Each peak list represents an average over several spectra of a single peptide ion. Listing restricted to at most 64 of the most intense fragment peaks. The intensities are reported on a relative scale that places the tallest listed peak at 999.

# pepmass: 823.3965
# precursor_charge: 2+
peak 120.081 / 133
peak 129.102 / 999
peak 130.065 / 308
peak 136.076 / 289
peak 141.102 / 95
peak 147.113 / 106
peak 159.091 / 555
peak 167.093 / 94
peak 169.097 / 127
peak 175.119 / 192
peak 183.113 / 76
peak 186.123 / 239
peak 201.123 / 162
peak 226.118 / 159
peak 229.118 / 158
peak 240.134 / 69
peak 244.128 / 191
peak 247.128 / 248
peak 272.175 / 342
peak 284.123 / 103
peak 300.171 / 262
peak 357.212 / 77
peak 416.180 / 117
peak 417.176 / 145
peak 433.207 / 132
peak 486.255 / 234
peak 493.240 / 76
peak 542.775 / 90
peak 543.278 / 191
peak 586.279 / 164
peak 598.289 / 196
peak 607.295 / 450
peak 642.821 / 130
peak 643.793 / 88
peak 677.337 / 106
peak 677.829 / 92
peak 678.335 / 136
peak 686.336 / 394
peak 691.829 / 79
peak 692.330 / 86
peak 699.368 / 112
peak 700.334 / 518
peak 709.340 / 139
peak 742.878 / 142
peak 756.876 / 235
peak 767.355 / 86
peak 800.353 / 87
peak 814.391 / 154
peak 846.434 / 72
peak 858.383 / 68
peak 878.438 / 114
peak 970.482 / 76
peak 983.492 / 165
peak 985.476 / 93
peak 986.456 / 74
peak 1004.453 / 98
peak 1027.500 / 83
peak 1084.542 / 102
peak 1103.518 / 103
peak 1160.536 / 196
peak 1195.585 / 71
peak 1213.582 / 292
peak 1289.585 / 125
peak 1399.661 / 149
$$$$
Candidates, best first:
* IDKEGVFH[Carbamidomethyl]TEWLD - 70%
* IDKE[Carbamidomethyl]GVFHTEWLD - 25%
These differ only in where the modification sits.
Protein match: 6-phosphogluconate dehydrogenase, decarboxylating (gnd, P00350)
Fragment matches under the best match:
- imm(W), 159.091
- b11++, 700.334
- b10++, 607.295
- int(WL-CO), 272.175
- b10, 1213.582
- int(WL), 300.171
- y2, 247.128
- b12++, 756.876
- b4, 486.255
- b10-H2O++, 598.289
- y9, 1160.536
- int(DK), 244.128
- b5, 543.278
- b8, 983.492
- a2, 201.123
- b2, 229.118
- p-H2O++, 814.391
- b11, 1399.661
- int(TEW), 417.176
- y11++, 709.340
- imm(F), 120.081
- y3, 433.207
- y10, 1289.585
- y8, 1103.518
- b9, 1084.542
- y7, 1004.453
- b9++, 542.775
- b3, 357.212

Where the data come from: Sample origin: Escherichia coli. Fragmentation used: HCD.